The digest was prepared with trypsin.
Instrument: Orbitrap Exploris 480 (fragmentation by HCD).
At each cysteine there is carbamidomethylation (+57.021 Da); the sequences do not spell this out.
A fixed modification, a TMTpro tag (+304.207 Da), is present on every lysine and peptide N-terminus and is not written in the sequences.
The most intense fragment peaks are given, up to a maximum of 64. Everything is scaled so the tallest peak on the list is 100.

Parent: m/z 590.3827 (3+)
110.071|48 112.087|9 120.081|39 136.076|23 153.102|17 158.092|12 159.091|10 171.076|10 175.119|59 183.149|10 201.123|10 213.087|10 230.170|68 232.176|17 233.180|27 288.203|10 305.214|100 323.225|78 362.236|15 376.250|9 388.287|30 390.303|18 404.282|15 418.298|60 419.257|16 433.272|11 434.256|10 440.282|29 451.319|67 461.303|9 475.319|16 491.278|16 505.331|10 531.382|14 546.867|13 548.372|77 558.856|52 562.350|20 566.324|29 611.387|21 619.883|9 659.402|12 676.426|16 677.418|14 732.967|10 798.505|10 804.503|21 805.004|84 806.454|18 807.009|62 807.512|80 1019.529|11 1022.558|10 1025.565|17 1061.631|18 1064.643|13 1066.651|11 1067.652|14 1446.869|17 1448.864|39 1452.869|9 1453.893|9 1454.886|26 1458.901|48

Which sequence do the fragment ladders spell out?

Given a precursor m/z of 590.3827 and a charge of 3+, the neutral mass equals 1768.126 Da.

From the C-terminus, the y series, with water plus one proton (19.018) as its origin:
y1 451.319: +432.301 = K(+304.21)
y2 548.372: +97.053 = P
y3 677.418: +129.046 = E
y4 806.454: +129.036 = E
End of the y ladder to MH+: 962.68 = an unresolved gap

Beginning at a proton (1.007), read the b ions from the N-terminus:
b1 418.298: +417.291 = L/I with the terminal +304.21
b2 531.382: +113.084 = L/I

The complement of y 806.454 lies 432.30 from b 531.382: K(+304.21)

Record: peptide ILKEEPK, matched; mass 1768.128 Da, calculated. The ladders do not distinguish L from I.

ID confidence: 0.99
Matched peaks:
305.214 tag ion
390.303 a1+
418.298 b1+
451.319 y1+
531.382 b2+
546.867 b4++
548.372 y2+
611.387 b5++
619.883 y5++
659.402 y3-H2O+
676.426 y6++
677.418 y3+
806.454 y4+